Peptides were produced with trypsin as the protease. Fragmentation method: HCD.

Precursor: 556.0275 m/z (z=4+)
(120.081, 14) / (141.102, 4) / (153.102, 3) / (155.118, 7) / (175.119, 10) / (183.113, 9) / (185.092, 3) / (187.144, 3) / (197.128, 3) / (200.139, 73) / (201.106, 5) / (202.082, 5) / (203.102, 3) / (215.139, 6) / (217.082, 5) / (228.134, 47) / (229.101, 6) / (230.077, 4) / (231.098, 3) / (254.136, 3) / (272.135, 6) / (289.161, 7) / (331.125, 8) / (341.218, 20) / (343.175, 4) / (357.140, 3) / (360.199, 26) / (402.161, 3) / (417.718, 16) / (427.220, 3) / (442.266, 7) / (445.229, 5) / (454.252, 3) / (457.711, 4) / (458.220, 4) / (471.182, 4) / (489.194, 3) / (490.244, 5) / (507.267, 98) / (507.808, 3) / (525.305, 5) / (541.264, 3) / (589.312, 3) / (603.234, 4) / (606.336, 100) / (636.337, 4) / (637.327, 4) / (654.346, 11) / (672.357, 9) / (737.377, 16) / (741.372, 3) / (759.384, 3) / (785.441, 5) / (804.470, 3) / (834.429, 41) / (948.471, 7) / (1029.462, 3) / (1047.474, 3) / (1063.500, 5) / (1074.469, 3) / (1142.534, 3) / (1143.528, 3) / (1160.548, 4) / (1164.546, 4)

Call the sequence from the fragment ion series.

The precursor has m/z 556.0275 and charge 4+, which gives a neutral mass of 2220.081 Da.

y series, C-terminal residue first, counted from water plus a proton (19.018):
y1 175.119: +156.101 = R
y2 289.161: +114.042 = N
y3 360.199: +71.038 = A
y4 507.267: +147.068 = F
y5 606.336: +99.069 = V
y6 737.377: +131.041 = M
y7 834.429: +97.052 = P
y8 948.471: +114.042 = N
y9 1063.500: +115.029 = D
y10 1164.546: +101.046 = T
MH+ - last y ion: 1056.54 = a gap (residues unknown)

Reading the b ions from the N-terminus, with a proton (1.007) as the start:
b2 228.134: +227.127 = perhaps A + R, or L/I + N, or Q + V (order unknown)
b3 341.218: +113.084 = L/I
b4 442.266: +101.048 = T
b6 672.357: +230.091 = perhaps E + T, or M + V (order unknown)
b7 785.441: +113.084 = L/I

The complement of y 1164.546 lies 272.11 from b 785.441: a gap (residues unknown)

That gives (227.127 Da)LT(230.091 Da)L(272.11 Da)TDNPMVFANR; these steps do not settle the rest. L stands for leucine or isoleucine, which have the same mass.

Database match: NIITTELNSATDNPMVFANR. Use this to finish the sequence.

227.127 Da is NI, whose residues add up to 227.127.
230.091 Da is TE, whose residues add up to 230.090.
272.11 Da is NSA, whose residues add up to 272.112.
The peptide's calculated mass is 2220.084 Da.

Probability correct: 99%
Interpreted peaks: y1 +R (175.119), y2 +N (289.161), y3 +A (360.199), y4 +F (507.267), y4(2+) (254.136), y5 +V (606.336), y6 +M (737.377), y7 +P (834.429), y7(2+) (417.718), y8 +N (948.471), y9 +D (1063.500), y10 +T (1164.546), b2 +NI (228.134), b3 +I (341.218), b4 +T (442.266), b6 +TE (672.357), b7 +L (785.441), y2-NH3 (272.135), y3-NH3 (343.175), y4-NH3 (490.244), y5-NH3 (589.312), b5-H2O (525.305), b6-H2O (654.346), a2 (200.139), int(TT-H2O) (185.092), int(IT-CO) (187.144), int(IT-H2O) (197.128), int(PM-CO) (201.106), int(NS) (202.082), int(TT) (203.102), int(IT) (215.139), int(TD) (217.082), int(PM) (229.101), int(DN) (230.077), int(TE) (231.098), int(TDN) (331.125), int(ATDN) (402.161), int(ITTE) (445.229), immonium F (120.081)